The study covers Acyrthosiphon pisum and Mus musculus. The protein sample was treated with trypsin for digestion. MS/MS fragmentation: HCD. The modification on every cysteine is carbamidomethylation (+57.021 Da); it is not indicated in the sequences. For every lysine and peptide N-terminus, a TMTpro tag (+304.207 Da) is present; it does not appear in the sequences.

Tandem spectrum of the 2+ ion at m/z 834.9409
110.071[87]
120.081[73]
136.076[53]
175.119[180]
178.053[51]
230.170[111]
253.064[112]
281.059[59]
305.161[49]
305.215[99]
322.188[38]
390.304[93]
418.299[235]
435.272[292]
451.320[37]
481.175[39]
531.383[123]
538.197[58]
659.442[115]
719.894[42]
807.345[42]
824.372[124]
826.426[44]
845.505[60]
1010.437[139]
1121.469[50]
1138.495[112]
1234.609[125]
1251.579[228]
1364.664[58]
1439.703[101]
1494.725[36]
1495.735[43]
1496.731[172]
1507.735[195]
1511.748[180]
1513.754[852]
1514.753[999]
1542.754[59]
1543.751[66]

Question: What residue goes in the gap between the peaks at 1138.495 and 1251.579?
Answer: Peak-to-peak difference 113.084; matches leucine or isoleucine (L/I), residue mass 113.084.

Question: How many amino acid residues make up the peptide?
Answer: The peptide has 11 residues.

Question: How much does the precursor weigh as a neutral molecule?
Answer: It comes to 1667.867 Da, via (m/z − 1.00728) × 2.

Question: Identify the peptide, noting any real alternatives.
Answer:
1. LLQGENCDIFR (99%)

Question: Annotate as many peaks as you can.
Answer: 120.081 imm(F), 175.119 y1, 305.161 y2-NH3, 305.215 cleaved tag, 322.188 y2, 390.304 a1, 418.299 b1, 435.272 y3, 531.383 b2, 659.442 b3, 807.345 y6-NH3, 824.372 y6, 826.426 p-NH3 2+, 845.505 b5, 1010.437 y8, 1121.469 y9-NH3, 1138.495 y9, 1234.609 b8, 1251.579 y10

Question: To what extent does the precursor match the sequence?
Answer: Expected m/z 834.9386; deviation +2.8 ppm.

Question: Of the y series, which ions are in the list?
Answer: y1, y2, y3, y6, y8, y9 and y10.